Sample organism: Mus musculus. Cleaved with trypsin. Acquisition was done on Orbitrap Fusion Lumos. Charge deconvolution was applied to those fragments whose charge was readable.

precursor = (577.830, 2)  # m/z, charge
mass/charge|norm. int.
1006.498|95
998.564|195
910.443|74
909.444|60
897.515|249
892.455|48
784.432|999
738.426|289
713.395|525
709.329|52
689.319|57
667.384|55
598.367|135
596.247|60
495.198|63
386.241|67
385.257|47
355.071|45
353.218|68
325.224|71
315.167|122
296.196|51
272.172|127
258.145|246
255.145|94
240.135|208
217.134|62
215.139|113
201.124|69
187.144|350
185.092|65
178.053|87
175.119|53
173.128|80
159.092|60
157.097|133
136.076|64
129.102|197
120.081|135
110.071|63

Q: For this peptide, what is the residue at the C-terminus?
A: Arginine (R).

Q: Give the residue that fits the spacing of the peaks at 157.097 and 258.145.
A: That is a gap of 101.048, so it matches threonine (T) (residue mass 101.048).

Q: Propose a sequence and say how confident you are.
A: GVTIAS[+27.9949]GGVLPR [90%]

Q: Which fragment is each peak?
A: 784.432 -> y8; 713.395 -> y7; 187.144 -> int(TI-28); 897.515 -> y9; 258.145 -> b3; 240.135 -> b3-18; 129.102 -> a2; 998.564 -> y10; 598.367 -> y6; 157.097 -> b2; 272.172 -> y2; 215.139 -> int(TI); 255.145 -> y2-17; 173.128 -> int(VT-28); 201.124 -> int(VT); 353.218 -> b4-18; 175.119 -> y1; 385.257 -> y3